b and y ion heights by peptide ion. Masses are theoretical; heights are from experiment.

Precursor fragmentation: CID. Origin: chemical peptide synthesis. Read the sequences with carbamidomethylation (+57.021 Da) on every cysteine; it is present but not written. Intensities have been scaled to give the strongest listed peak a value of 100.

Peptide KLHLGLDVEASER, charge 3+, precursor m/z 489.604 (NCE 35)
m/z:175.119; y:6; label:y1,
m/z:196.100; y:1; label:y3^2+,
m/z:231.619; y:2; label:y4^2+,
m/z:242.186; y:2; label:b2,
m/z:296.140; y:2; label:y5^2+,
m/z:304.162; y:6; label:y2,
m/z:331.721; y:13; label:b6^2+,
m/z:345.674; y:9; label:y6^2+,
m/z:379.245; y:10; label:b3,
m/z:389.235; y:65; label:b7^2+,
m/z:391.194; y:40; label:y3,
m/z:403.188; y:2; label:y7^2+,
m/z:438.769; y:70; label:b8^2+,
m/z:459.730; y:4; label:y8^2+,
m/z:462.231; y:100; label:y4,
m/z:503.290; y:56; label:b9^2+,
m/z:538.809; y:36; label:b10^2+,
m/z:544.783; y:10; label:y10^2+,
m/z:549.351; y:5; label:b5,
m/z:582.325; y:6; label:b11^2+,
m/z:591.273; y:99; label:y5,
m/z:613.312; y:8; label:y11^2+,
m/z:646.846; y:3; label:b12^2+,
m/z:662.435; y:11; label:b6,
m/z:669.854; y:5; label:y12^2+,
m/z:690.342; y:25; label:y6,
m/z:777.462; y:22; label:b7,
m/z:805.369; y:11; label:y7,
m/z:876.530; y:11; label:b8,
m/z:975.474; y:2; label:y9,
m/z:1005.573; y:2; label:b9

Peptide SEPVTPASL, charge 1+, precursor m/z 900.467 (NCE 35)
m/z:387.224; y:44; label:y4,
m/z:488.271; y:16; label:y5,
m/z:514.251; y:11; label:b5,
m/z:682.341; y:7; label:b7,
m/z:684.393; y:100; label:y7,
m/z:769.373; y:20; label:b8

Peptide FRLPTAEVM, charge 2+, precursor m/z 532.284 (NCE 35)
m/z:249.127; y:9; label:y2,
m/z:304.177; y:3; label:b2,
m/z:378.169; y:1; label:y3,
m/z:408.224; y:5; label:b7^2+,
m/z:417.261; y:3; label:b3,
m/z:449.206; y:12; label:y4,
m/z:457.758; y:100; label:b8^2+,
m/z:514.314; y:5; label:b4,
m/z:615.361; y:2; label:b5,
m/z:647.307; y:3; label:y6,
m/z:686.398; y:4; label:b6,
m/z:760.391; y:4; label:y7,
m/z:815.441; y:24; label:b7,
m/z:914.509; y:31; label:b8

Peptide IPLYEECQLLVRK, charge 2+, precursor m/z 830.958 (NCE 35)
m/z:303.214; y:7; label:y2,
m/z:324.228; y:1; label:b3,
m/z:402.282; y:5; label:y3,
m/z:487.292; y:3; label:b4,
m/z:515.366; y:10; label:y4,
m/z:587.816; y:2; label:y9^2+,
m/z:616.334; y:4; label:b5,
m/z:628.450; y:7; label:y5,
m/z:669.348; y:16; label:y10^2+,
m/z:725.890; y:17; label:y11^2+,
m/z:745.377; y:5; label:b6,
m/z:756.509; y:5; label:y6,
m/z:757.905; y:27; label:b12^2+,
m/z:774.416; y:100; label:y12^2+,
m/z:905.407; y:1; label:b7,
m/z:916.540; y:13; label:y7,
m/z:1033.466; y:6; label:b8,
m/z:1045.582; y:17; label:y8,
m/z:1146.550; y:9; label:b9,
m/z:1174.625; y:18; label:y9,
m/z:1259.634; y:4; label:b10,
m/z:1337.688; y:12; label:y10,
m/z:1358.702; y:6; label:b11,
m/z:1450.772; y:8; label:y11,
m/z:1514.804; y:2; label:b12

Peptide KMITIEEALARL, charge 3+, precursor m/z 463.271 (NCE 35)
m/z:132.102; y:2; label:y1,
m/z:236.666; y:10; label:y4^2+,
m/z:272.184; y:9; label:y5^2+,
m/z:288.203; y:16; label:y2,
m/z:336.706; y:9; label:y6^2+,
m/z:359.240; y:100; label:y3,
m/z:373.227; y:12; label:b3,
m/z:401.227; y:12; label:y7^2+,
m/z:423.225; y:23; label:b7^2+,
m/z:472.324; y:63; label:y4,
m/z:474.274; y:8; label:b4,
m/z:508.293; y:3; label:y9^2+,
m/z:515.286; y:62; label:b9^2+,
m/z:543.361; y:22; label:y5,
m/z:550.805; y:9; label:b10^2+,
m/z:564.835; y:2; label:y10^2+,
m/z:587.359; y:19; label:b5,
m/z:628.855; y:81; label:b11^2+,
m/z:672.404; y:14; label:y6,
m/z:716.401; y:14; label:b6,
m/z:845.444; y:12; label:b7,
m/z:916.481; y:15; label:b8

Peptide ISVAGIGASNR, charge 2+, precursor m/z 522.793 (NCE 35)
m/z:201.123; y:5; label:b2,
m/z:289.162; y:6; label:y2,
m/z:300.192; y:7; label:b3,
m/z:371.229; y:18; label:b4,
m/z:373.201; y:1; label:y8^2+,
m/z:376.194; y:17; label:y3,
m/z:422.735; y:25; label:y9^2+,
m/z:428.250; y:6; label:b5,
m/z:447.231; y:20; label:y4,
m/z:466.251; y:5; label:y10^2+,
m/z:504.252; y:100; label:y5,
m/z:541.334; y:15; label:b6,
m/z:598.356; y:5; label:b7,
m/z:617.337; y:17; label:y6,
m/z:669.393; y:5; label:b8,
m/z:674.358; y:62; label:y7,
m/z:745.395; y:34; label:y8,
m/z:756.425; y:2; label:b9,
m/z:844.464; y:15; label:y9,
m/z:870.468; y:1; label:b10,
m/z:931.496; y:4; label:y10

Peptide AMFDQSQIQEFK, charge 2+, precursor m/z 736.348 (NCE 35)
m/z:294.181; y:18; label:y2,
m/z:350.153; y:6; label:b3,
m/z:423.224; y:21; label:y3,
m/z:440.232; y:1; label:y7^2+,
m/z:465.180; y:10; label:b4,
m/z:504.261; y:5; label:y8^2+,
m/z:551.282; y:50; label:y4,
m/z:561.775; y:2; label:y9^2+,
m/z:593.239; y:17; label:b5,
m/z:635.309; y:100; label:y10^2+,
m/z:664.366; y:30; label:y5,
m/z:680.271; y:9; label:b6,
m/z:700.829; y:10; label:y11^2+,
m/z:792.425; y:20; label:y6,
m/z:808.329; y:8; label:b7,
m/z:879.457; y:47; label:y7,
m/z:921.413; y:27; label:b8,
m/z:1007.516; y:20; label:y8,
m/z:1049.472; y:20; label:b9,
m/z:1122.543; y:34; label:y9,
m/z:1178.515; y:16; label:b10,
m/z:1269.611; y:12; label:y10,
m/z:1325.583; y:14; label:b11

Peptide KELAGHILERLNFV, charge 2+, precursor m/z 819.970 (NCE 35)
m/z:258.145; y:4; label:b2,
m/z:265.155; y:2; label:y2,
m/z:371.229; y:6; label:b3,
m/z:375.219; y:2; label:b7^2+,
m/z:379.198; y:8; label:y3,
m/z:442.266; y:9; label:b4,
m/z:445.758; y:1; label:y7^2+,
m/z:492.282; y:11; label:y4,
m/z:499.287; y:10; label:b5,
m/z:502.300; y:1; label:y8^2+,
m/z:570.830; y:7; label:y9^2+,
m/z:574.333; y:10; label:b10^2+,
m/z:599.341; y:5; label:y10^2+,
m/z:630.875; y:32; label:b11^2+,
m/z:634.859; y:4; label:y11^2+,
m/z:636.346; y:25; label:b6,
m/z:648.383; y:44; label:y5,
m/z:687.896; y:73; label:b12^2+,
m/z:691.401; y:41; label:y12^2+,
m/z:749.430; y:43; label:b7,
m/z:755.922; y:52; label:y13^2+,
m/z:761.430; y:99; label:b13^2+,
m/z:777.425; y:38; label:y6,
m/z:862.515; y:19; label:b8,
m/z:890.509; y:100; label:y7,
m/z:991.557; y:26; label:b9,
m/z:1003.594; y:73; label:y8,
m/z:1140.652; y:42; label:y9,
m/z:1147.658; y:9; label:b10,
m/z:1197.674; y:68; label:y10,
m/z:1260.742; y:11; label:b11,
m/z:1268.711; y:36; label:y11,
m/z:1374.785; y:3; label:b12,
m/z:1381.795; y:22; label:y12,
m/z:1510.838; y:6; label:y13,
m/z:1521.854; y:1; label:b13

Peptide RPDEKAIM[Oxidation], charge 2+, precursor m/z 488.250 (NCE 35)
m/z:166.053; y:61; label:y1,
m/z:254.161; y:36; label:b2,
m/z:279.137; y:30; label:y2,
m/z:313.666; y:3; label:b5^2+,
m/z:350.174; y:15; label:y3,
m/z:369.188; y:70; label:b3,
m/z:405.727; y:82; label:b7^2+,
m/z:410.199; y:24; label:y7^2+,
m/z:478.269; y:6; label:y4,
m/z:498.231; y:12; label:b4,
m/z:607.312; y:55; label:y5,
m/z:626.326; y:52; label:b5,
m/z:697.363; y:30; label:b6,
m/z:722.339; y:27; label:y6,
m/z:810.447; y:100; label:b7,
m/z:819.392; y:9; label:y7

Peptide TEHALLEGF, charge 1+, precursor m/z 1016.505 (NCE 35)
m/z:368.156; y:5; label:b3,
m/z:439.194; y:14; label:b4,
m/z:552.278; y:36; label:b5,
m/z:578.318; y:2; label:y5,
m/z:649.356; y:2; label:y6,
m/z:665.362; y:53; label:b6,
m/z:786.414; y:24; label:y7,
m/z:794.404; y:100; label:b7,
m/z:851.426; y:43; label:b8

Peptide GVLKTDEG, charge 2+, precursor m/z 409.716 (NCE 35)
m/z:157.097; y:28; label:b2,
m/z:199.642; y:2; label:b4^2+,
m/z:205.082; y:2; label:y2,
m/z:270.181; y:10; label:b3,
m/z:320.109; y:2; label:y3,
m/z:331.671; y:14; label:y6^2+,
m/z:372.200; y:42; label:b7^2+,
m/z:381.206; y:3; label:y7^2+,
m/z:398.276; y:5; label:b4,
m/z:421.157; y:3; label:y4,
m/z:499.324; y:25; label:b5,
m/z:549.251; y:25; label:y5,
m/z:614.351; y:6; label:b6,
m/z:662.336; y:100; label:y6,
m/z:743.393; y:13; label:b7

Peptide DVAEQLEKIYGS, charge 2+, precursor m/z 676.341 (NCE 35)
m/z:215.103; y:1; label:b2,
m/z:286.140; y:1; label:b3,
m/z:326.135; y:18; label:y3,
m/z:415.182; y:3; label:b4,
m/z:439.219; y:5; label:y4,
m/z:457.235; y:12; label:b8^2+,
m/z:513.777; y:27; label:b9^2+,
m/z:533.774; y:1; label:y9^2+,
m/z:543.241; y:4; label:b5,
m/z:567.314; y:13; label:y5,
m/z:569.293; y:3; label:y10^2+,
m/z:595.309; y:74; label:b10^2+,
m/z:618.827; y:2; label:y11^2+,
m/z:623.819; y:30; label:b11^2+,
m/z:656.325; y:8; label:b6,
m/z:696.356; y:8; label:y6,
m/z:785.368; y:14; label:b7,
m/z:809.440; y:5; label:y7,
m/z:913.463; y:21; label:b8,
m/z:937.499; y:4; label:y8,
m/z:1026.547; y:100; label:b9,
m/z:1066.542; y:2; label:y9,
m/z:1137.579; y:2; label:y10,
m/z:1189.610; y:18; label:b10

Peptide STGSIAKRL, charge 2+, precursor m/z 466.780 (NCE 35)
m/z:189.087; y:13; label:b2,
m/z:244.171; y:1; label:y4^2+,
m/z:246.108; y:2; label:b3,
m/z:288.203; y:17; label:y2,
m/z:300.713; y:3; label:y5^2+,
m/z:333.140; y:8; label:b4,
m/z:344.229; y:13; label:y6^2+,
m/z:372.740; y:100; label:y7^2+,
m/z:401.233; y:39; label:b8^2+,
m/z:416.298; y:24; label:y3,
m/z:423.264; y:33; label:y8^2+,
m/z:446.225; y:4; label:b5,
m/z:487.335; y:66; label:y4,
m/z:517.262; y:1; label:b6,
m/z:600.419; y:29; label:y5,
m/z:687.451; y:11; label:y6,
m/z:744.473; y:48; label:y7,
m/z:801.458; y:2; label:b8

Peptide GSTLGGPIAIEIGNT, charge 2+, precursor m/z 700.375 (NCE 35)
m/z:234.108; y:3; label:y2,
m/z:291.130; y:5; label:y3,
m/z:359.193; y:12; label:b4,
m/z:404.214; y:23; label:y4,
m/z:416.214; y:11; label:b5,
m/z:473.235; y:8; label:b6,
m/z:533.257; y:66; label:y5,
m/z:570.288; y:4; label:b7,
m/z:646.341; y:76; label:y6,
m/z:683.372; y:77; label:b8,
m/z:717.378; y:61; label:y7,
m/z:754.409; y:69; label:b9,
m/z:867.493; y:100; label:b10,
m/z:927.515; y:11; label:y9,
m/z:984.536; y:15; label:y10,
m/z:996.536; y:46; label:b11,
m/z:1041.557; y:31; label:y11,
m/z:1109.620; y:41; label:b12,
m/z:1154.642; y:4; label:y12,
m/z:1166.642; y:14; label:b13,
m/z:1280.684; y:4; label:b14